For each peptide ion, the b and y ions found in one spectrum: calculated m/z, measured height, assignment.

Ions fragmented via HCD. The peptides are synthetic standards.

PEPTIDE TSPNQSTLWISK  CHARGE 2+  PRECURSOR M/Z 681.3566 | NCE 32
<peaks>
587.317 = 100 "y10++"
234.145 = 44 "y2+"
834.472 = 36 "y7+"
1076.573 = 26 "y9+"
533.308 = 23 "y4+"
962.531 = 23 "y8+"
347.229 = 20 "y3+"
1173.626 = 18 "y10+"
747.440 = 13 "y6+"
189.087 = 11 "b2+"
147.113 = 10 "y1+"
646.392 = 8 "y5+"
528.241 = 4 "b5+"
630.833 = 4 "y11++"
538.790 = 3 "y9++"
400.183 = 2 "b4+"
</peaks>

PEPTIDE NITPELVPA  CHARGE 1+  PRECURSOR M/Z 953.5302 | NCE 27
<peaks>
767.430 = 100 "b7+"
668.361 = 34 "b6+"
625.356 = 19 "y6+"
329.182 = 17 "b3+"
228.134 = 15 "b2+"
555.277 = 10 "b5+"
187.108 = 6 "y2+"
286.176 = 3 "y3+"
426.235 = 2 "b4+"
726.403 = 2 "y7+"
864.483 = 1 "b8+"
</peaks>

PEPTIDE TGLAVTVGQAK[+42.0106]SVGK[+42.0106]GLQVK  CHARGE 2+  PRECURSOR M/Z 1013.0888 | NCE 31
<peaks>
1383.795 = 100 "y13+"
771.472 = 68 "y7+"
272.160 = 55 "b3+"
957.573 = 54 "y9+"
343.198 = 48 "b4+"
544.345 = 39 "y5+"
1127.678 = 38 "y10+"
1198.715 = 37 "y11+"
1583.911 = 36 "y15+"
1482.864 = 29 "y14+"
870.541 = 26 "y8+"
442.266 = 25 "b5+"
1326.774 = 16 "y12+"
543.314 = 12 "b6+"
714.451 = 12 "y6+"
374.240 = 11 "y3+"
642.382 = 8 "b7+"
147.113 = 6 "y1+"
898.499 = 6 "b10+"
1682.980 = 6 "y16+"
159.076 = 3 "b2+"
246.181 = 3 "y2+"
487.324 = 3 "y4+"
792.459 = 2 "y15++"
827.462 = 2 "b9+"
</peaks>